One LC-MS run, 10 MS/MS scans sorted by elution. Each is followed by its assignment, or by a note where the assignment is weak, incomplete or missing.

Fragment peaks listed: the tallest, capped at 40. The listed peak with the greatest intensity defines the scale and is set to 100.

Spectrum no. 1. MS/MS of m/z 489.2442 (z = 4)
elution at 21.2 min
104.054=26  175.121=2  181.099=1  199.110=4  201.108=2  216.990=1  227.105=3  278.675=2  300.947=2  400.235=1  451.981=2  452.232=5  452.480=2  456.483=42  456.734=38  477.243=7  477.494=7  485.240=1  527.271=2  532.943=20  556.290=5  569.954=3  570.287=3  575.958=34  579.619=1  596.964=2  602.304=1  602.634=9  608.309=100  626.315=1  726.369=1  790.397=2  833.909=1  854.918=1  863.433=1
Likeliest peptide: MPEQNSRPQNSERPQR
Certainty: secure
Assigned peaks:
- 608.309: y15^3
- 456.483: y15^4
- 456.734: y15^4 iso1
- 575.958: y14^3
- 104.054: Imm-M
- 532.943: y13^3
- 556.290: y9^2
- 199.110: int. PE-28
- 227.105: int. PE
- 175.121: y1
- 278.675: y4^2
- 201.108: a2
- 790.397: y13-17^2
- 400.235: y3
- 726.369: y12-17^2
- 863.433: y14^2
- 854.918: y14-17^2

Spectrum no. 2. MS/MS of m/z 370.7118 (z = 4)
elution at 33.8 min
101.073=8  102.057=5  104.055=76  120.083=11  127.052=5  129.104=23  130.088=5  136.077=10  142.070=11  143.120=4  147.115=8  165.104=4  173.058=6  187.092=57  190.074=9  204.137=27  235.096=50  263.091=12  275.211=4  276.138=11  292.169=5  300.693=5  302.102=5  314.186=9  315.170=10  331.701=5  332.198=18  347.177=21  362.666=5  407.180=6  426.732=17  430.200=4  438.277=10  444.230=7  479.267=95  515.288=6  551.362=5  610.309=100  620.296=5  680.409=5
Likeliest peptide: LKESGLGDEIYKK
Certainty: uncertain
Other contenders: LKESGIGDEIYKK (uncertain)
The I/L forms fit the peaks equally well.
Assigned peaks for the leading candidate:
- 129.104: y1-18
- 332.198: y5-17^2
- 426.732: y7^2
- 136.077: Imm-Y
- 438.277: y3
- 147.115: y1
- 515.288: b5
- 102.057: Imm-E
- 331.701: y5-18^2
- 130.088: y1-17
- 551.362: y4
- 680.409: y5
- 275.211: y2

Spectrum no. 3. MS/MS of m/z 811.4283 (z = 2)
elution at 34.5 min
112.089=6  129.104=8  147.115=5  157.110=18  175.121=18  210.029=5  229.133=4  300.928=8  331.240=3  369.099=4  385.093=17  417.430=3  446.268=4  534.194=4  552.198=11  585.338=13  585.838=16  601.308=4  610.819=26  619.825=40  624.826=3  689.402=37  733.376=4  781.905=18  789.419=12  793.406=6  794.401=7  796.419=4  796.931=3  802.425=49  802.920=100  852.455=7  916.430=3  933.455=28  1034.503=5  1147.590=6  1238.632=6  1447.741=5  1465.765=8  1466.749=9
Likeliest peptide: RPINYSSDTLTQAR
Certainty: probable
Assigned peaks:
- 802.920: p-17^2
- 802.425: p-18^2
- 689.402: y6
- 933.455: b8
- 157.110: y1-18
- 175.121: y1
- 1147.590: b10
- 112.089: Imm-R-17
- 1034.503: b9
- 1447.741: b13
- 229.133: y2-17
- 733.376: y13^2
- 624.826: b11^2
- 916.430: b8-17

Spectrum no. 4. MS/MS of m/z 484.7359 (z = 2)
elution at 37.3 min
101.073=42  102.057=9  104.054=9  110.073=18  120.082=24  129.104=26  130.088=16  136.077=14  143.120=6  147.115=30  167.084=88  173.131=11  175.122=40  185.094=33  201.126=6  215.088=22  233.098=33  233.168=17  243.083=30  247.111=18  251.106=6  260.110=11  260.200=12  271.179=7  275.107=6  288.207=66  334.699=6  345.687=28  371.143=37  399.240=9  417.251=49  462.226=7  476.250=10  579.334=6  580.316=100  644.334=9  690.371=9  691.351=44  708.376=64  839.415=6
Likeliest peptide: EMQYELR
Certainty: secure
Assigned peaks:
- 580.316: y4
- 288.207: y2
- 708.376: y5
- 417.251: y3
- 691.351: y5-17
- 101.073: Imm-Q
- 175.122: y1
- 371.143: b3-18
- 233.098: a2
- 243.083: b2-18
- 345.687: y5-18^2
- 136.077: Imm-Y
- 260.110: int. MQ
- 104.054: Imm-M
- 399.240: y3-18
- 690.371: y5-18
- 102.057: a1
- 271.179: y2-17
- 839.415: y6

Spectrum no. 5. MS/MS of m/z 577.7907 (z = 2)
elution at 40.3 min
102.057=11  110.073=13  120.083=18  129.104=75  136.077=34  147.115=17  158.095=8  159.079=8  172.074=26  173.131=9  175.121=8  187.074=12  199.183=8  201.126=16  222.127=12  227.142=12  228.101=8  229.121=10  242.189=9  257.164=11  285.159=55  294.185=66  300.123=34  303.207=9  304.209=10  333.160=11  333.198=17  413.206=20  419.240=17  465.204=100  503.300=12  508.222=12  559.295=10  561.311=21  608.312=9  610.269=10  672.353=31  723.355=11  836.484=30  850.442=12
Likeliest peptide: NAFVLGM[+15.9949]SSGR
Certainty: probable
Assigned peaks:
- 120.083: Imm-F
- 333.160: b3
- 723.355: y7
- 610.269: y6
- 158.095: a2
- 175.121: y1

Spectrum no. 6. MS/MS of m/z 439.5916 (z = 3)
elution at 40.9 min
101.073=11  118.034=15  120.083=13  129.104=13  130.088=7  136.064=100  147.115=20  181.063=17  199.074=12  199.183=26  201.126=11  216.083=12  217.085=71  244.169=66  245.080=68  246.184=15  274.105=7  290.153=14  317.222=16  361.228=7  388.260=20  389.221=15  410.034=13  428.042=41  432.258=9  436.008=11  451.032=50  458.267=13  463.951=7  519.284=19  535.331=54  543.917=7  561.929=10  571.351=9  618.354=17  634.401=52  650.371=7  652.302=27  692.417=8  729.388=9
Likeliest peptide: KDLTLQVSDAVK
Certainty: probable
From protein: ATP-dependent Clp protease ATP-binding subunit (KII88_08540, A0AB35G192); Position in protein: 637-648
Assigned peaks:
- 147.115: y1
- 519.284: y5
- 618.354: y6
- 317.222: y3
- 246.184: y2
- 458.267: b4
- 129.104: y1-18
- 101.073: Imm-Q
- 571.351: b5
- 729.388: y7-17
- 130.088: y1-17

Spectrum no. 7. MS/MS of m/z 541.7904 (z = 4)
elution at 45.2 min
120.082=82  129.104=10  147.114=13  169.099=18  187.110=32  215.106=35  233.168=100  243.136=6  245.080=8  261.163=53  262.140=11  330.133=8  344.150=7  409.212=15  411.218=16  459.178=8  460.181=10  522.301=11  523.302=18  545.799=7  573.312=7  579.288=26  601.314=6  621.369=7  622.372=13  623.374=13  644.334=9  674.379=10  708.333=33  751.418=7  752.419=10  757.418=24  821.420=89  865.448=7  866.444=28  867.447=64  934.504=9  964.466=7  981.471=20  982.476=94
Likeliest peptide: KLTEDKAESAQAAFEDAVIK
Certainty: uncertain
Assigned peaks:
- 120.082: Imm-F
- 411.218: y7^2
- 147.114: y1
- 129.104: y1-18
- 674.379: y6
- 601.314: b11^2

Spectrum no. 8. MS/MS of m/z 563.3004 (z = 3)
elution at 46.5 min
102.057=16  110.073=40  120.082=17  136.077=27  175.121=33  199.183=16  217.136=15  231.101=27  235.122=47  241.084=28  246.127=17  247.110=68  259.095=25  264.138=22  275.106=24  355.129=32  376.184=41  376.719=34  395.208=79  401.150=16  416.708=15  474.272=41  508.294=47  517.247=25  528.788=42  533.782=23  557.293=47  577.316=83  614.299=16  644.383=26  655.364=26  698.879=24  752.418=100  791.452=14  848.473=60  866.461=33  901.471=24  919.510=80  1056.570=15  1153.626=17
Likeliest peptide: QYGSVPHAGFGLGLER
Certainty: probable
Assigned peaks:
- 577.316: y11^2
- 919.510: y9
- 848.473: y8
- 235.122: int. PH
- 557.293: p-18^3
- 528.788: y10^2
- 376.184: b7-18^2
- 474.272: y4
- 110.073: Imm-H
- 175.121: y1
- 136.077: Imm-Y
- 644.383: y6
- 517.247: b5-18
- 698.879: y14^2
- 275.106: b2-17
- 264.138: a2
- 120.082: Imm-F
- 1153.626: y11
- 102.057: Imm-E
- 614.299: b6-18
- 1056.570: y10
- 791.452: y7
Apparently also in the isolation window: EENPFLGYR/2 at m/z 562.78, with b2 259.095, y3 395.208, y4 508.294, y5 655.364, y6 752.418, y7 866.461

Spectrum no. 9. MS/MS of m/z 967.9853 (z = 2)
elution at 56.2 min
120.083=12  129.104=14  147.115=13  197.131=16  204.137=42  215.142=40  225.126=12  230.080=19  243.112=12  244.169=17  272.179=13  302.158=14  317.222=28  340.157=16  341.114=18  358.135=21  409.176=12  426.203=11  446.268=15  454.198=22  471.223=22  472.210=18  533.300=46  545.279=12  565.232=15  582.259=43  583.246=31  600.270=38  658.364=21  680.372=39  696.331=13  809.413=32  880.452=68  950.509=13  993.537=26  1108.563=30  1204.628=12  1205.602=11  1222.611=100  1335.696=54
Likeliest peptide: EIDNQINDIAEFSELGK
Certainty: secure
Assigned peaks:
- 1222.611: y11
- 880.452: y8
- 1335.696: y12
- 533.300: y5
- 582.259: b5-18
- 204.137: y2
- 215.142: a2
- 680.372: y6
- 600.270: b5
- 809.413: y7
- 583.246: b5-17
- 1108.563: y10
- 317.222: y3
- 993.537: y9
- 471.223: int. IDNQ
- 454.198: b4-18
- 230.080: int. DN
- 472.210: b4
- 340.157: b3-18
- 446.268: y4
- 129.104: y1-18
- 147.115: y1
- 696.331: b6-17
- 243.112: int. NQ
- 225.126: b2-18
- 120.083: Imm-F

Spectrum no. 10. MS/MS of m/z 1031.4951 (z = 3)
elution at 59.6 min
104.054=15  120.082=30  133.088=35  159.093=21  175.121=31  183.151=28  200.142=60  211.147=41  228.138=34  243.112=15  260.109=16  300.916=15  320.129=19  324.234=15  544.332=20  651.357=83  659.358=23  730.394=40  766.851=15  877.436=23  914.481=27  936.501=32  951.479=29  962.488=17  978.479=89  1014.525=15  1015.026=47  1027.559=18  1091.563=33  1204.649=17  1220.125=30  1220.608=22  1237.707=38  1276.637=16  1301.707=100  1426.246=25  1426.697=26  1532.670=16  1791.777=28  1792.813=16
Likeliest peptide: NIENFVADHEFSEMQPLITM[+15.9949]ADQQLR
Certainty: probable
Assigned peaks:
- 1301.707: y11
- 978.479: y8
- 651.357: y11^2
- 200.142: a2
- 211.147: int. PL
- 730.394: y6
- 1237.707: y11-64
- 228.138: b2
- 1091.563: y9
- 175.121: y1
- 120.082: Imm-F
- 183.151: int. PL-28
- 1791.777: b15
- 914.481: y8-64
- 659.358: y5
- 877.436: y7
- 544.332: y4
- 320.129: int. TM[+15.9949]A
- 962.488: y16^2
- 1204.649: y10
- 260.109: int. MQ
- 1532.670: b13
- 324.234: int. PLI
- 104.054: Imm-M
- 766.851: b13^2

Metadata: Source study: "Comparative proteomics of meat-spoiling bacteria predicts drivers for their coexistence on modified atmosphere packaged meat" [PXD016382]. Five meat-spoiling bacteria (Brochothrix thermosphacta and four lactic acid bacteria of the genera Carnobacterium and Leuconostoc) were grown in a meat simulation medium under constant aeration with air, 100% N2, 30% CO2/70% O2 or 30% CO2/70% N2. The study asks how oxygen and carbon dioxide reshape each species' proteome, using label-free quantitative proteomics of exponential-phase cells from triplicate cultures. Sample conditions: material: bacterial cells; medium: meat simulation medium; time: exponential growth phase. Digestion was done with trypsin. Setup: Q Exactive HF-X, HCD.